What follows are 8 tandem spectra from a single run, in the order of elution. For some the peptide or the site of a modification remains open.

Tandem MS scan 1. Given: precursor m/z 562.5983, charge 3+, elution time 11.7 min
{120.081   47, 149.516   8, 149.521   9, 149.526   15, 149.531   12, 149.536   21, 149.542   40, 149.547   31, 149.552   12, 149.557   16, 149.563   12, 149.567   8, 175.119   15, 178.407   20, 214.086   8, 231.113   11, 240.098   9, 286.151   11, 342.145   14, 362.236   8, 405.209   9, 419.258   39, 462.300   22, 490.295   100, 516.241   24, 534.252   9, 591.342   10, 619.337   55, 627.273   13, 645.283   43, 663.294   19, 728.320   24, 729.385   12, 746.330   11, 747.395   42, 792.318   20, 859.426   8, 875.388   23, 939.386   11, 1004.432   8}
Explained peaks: nothing assigned
Leading candidate: not identified

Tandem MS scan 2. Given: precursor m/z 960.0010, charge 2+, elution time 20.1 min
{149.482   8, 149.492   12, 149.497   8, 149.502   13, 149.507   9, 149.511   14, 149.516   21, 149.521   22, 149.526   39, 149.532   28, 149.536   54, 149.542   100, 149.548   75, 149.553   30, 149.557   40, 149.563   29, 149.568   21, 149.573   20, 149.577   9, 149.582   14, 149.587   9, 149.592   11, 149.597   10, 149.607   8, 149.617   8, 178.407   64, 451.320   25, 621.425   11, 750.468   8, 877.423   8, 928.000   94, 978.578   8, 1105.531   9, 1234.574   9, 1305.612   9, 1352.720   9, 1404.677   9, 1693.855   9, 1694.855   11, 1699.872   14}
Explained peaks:
451.320	y1
621.425	y3
750.468	y4
877.423	b6-64
928.000	p-64^2+
978.578	y6
1105.531	b8-64
1234.574	b9-64
1305.612	b10-64
1352.720	y10
1404.677	b11-64
Leading candidate: [TMTpro]-M[Oxidation]DSTAN[Deamidated]EVEAVK[TMTpro]
Conf.: moderate

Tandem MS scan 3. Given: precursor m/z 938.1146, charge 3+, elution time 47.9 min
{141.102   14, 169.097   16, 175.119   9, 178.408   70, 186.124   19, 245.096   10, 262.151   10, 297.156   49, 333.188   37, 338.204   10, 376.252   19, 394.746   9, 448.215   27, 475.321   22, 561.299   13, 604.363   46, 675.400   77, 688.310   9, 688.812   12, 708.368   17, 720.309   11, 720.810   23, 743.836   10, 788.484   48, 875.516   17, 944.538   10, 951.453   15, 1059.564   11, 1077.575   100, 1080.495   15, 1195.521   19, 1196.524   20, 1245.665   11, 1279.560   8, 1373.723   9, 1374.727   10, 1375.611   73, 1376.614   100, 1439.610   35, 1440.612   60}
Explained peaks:
141.102	int(PA-28)
169.097	int(PA)
175.119	y1
245.096	int(PM[Oxidation])
262.151	y2
297.156	int(PAQ)
333.188	y3
376.252	b1
448.215	y4
475.321	b2
561.299	y5
604.363	b3
675.400	b4
688.310	y12-64^2+
688.812	y12-64^2+ isotope
708.368	y6
720.309	y12^2+
788.484	b5
875.516	b6
944.538	b7-18
951.453	y8
1059.564	b8-18
1077.575	b8
1080.495	y9
1195.521	y10
1196.524	y10 isotope
1245.665	b10
1373.723	b11
1374.727	b11 isotope
1375.611	y12-64
1376.614	y12-64 isotope
1439.610	y12
1440.612	y12 isotope
Leading candidate: [TMTpro]-AVEALSSDPAQPM[Oxidation]DENEFIDASR
Conf.: very high
Mass error: +0.9 ppm

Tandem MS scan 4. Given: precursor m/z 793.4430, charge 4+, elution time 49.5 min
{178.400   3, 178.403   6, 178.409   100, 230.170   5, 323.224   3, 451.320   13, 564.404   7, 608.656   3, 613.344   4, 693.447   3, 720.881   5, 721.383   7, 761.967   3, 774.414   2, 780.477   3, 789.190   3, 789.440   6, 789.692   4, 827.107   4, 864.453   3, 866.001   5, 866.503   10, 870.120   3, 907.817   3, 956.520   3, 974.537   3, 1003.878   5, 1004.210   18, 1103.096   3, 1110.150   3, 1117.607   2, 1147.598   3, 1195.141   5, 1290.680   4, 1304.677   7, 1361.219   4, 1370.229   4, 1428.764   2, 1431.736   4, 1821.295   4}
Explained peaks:
451.320	y1
564.404	y2
693.447	y3
720.881	b11^2+
721.383	b11^2+ isotope
780.477	y4
789.190	p-17^4+
789.440	p-17^4+ isotope
789.692	p-17^4+ 2nd isotope
866.001	y13^2+
Leading candidate: [TMTpro]-GR[Methyl]GPPPSWASEPERPSILSASELK[TMTpro]
Conf.: very low

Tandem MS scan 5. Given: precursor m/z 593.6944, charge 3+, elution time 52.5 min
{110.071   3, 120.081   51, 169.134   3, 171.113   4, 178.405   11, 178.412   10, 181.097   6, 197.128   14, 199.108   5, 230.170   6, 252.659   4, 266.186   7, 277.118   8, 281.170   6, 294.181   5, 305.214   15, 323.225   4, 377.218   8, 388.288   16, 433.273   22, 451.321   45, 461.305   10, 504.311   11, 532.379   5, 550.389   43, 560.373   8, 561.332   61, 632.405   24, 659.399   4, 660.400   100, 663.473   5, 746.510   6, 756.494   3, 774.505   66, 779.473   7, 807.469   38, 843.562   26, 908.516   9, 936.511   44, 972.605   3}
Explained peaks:
120.081	immonium F
169.134	int(T[Dehydrated]I-28)
181.097	int(PT[Dehydrated])
197.128	int(T[Dehydrated]I)
277.118	int(FE)
294.181	int(PT[Dehydrated]I)
305.214	tag ion
433.273	b1
451.321	y1
504.311	b2
532.379	y2-18
550.389	y2
561.332	b3
632.405	a4
660.400	b4
663.473	y3
746.510	y4
779.473	a5
807.469	b5
843.562	y5
908.516	a6
936.511	b6
972.605	y6
Leading candidate: [TMTpro]-QAGVFEPT[Dehydrated]IVK[TMTpro]
Conf.: high
Mass error: +1.5 ppm

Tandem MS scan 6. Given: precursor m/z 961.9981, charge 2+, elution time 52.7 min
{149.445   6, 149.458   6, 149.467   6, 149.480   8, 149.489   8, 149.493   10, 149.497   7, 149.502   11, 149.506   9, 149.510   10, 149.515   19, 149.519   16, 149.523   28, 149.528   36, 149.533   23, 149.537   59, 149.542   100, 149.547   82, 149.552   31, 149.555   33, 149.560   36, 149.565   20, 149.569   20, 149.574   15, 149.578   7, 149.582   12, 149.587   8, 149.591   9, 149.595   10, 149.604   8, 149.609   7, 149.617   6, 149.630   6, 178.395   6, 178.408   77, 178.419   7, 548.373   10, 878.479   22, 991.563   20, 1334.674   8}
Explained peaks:
878.479	b5
991.563	b6
1334.674	b9
Leading candidate: [TMTpro]-ELTTEIDNNIEQIS
Conf.: low

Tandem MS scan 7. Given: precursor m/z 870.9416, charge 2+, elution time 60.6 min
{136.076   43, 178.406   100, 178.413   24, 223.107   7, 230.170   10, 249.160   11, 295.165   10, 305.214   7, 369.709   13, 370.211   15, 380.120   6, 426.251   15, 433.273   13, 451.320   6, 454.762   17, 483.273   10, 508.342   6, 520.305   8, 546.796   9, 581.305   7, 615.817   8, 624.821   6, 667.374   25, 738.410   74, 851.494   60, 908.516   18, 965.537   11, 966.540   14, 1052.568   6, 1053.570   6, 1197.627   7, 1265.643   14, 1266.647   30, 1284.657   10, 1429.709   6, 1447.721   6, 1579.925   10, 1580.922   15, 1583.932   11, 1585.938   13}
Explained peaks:
136.076	immonium Y
295.165	y2
305.214	tag ion
433.273	b1
520.305	b2
667.374	b3
738.410	b4
851.494	b5
908.516	b6
965.537	b7
966.540	b7 isotope
1052.568	b8
1053.570	b8 isotope
1265.643	b11-18
Leading candidate: [TMTpro]-QSFAIGGSGSSYIY
Conf.: very high
Mass error: -0.3 ppm

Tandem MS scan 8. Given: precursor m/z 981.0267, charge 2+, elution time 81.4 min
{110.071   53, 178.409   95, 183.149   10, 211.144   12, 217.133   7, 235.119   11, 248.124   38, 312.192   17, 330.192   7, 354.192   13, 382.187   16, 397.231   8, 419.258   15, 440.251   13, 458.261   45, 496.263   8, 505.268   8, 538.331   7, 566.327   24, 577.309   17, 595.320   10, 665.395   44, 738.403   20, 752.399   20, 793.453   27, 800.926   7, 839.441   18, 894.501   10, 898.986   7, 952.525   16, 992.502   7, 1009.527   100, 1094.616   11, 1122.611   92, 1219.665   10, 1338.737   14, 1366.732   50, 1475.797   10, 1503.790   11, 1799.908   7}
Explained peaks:
110.071	immonium H
183.149	int(LP-28)
211.144	int(LP)
235.119	int(HP)
248.124	y2
312.192	int(PLT)
382.187	int(PFH)
419.258	b1
440.251	y4-18
458.261	y4
538.331	a2
566.327	b2
577.309	y5-18
595.320	y5
665.395	b3
752.399	b10^2+
793.453	b4
800.926	b11^2+
839.441	y7
894.501	b5
898.986	b13-18^2+
952.525	y8
992.502	b6-17
1009.527	b6
1094.616	a7
1122.611	b7
1219.665	b8
1338.737	a9
1366.732	b9
1475.797	a10
1503.790	b10
Leading candidate: [TMTpro]-NFVQTDLPFHPLTQ
Conf.: very high
Mass error: +0.5 ppm

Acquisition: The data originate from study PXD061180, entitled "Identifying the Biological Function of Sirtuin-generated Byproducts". The specimen is from Homo sapiens. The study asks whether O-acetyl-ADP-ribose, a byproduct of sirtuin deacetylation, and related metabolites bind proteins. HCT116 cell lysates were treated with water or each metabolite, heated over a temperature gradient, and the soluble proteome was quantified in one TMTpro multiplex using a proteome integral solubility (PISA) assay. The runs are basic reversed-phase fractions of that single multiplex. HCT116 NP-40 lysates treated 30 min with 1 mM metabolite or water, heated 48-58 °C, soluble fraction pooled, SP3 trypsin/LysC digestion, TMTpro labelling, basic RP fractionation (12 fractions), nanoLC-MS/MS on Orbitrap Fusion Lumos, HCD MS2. Conditions of this sample: strain: HCT116; material: cell lysate; extract: soluble fraction after 48-58 °C heat gradient; multiplexed treatments: water control, O-acetyl-ADP-ribose, ADP-ribose, nicotinamide, NAD, AMP (1 mM each). Protein digestion was performed with trypsin. The mass spectrometer used was Orbitrap Fusion Lumos, with HCD as the fragmentation method.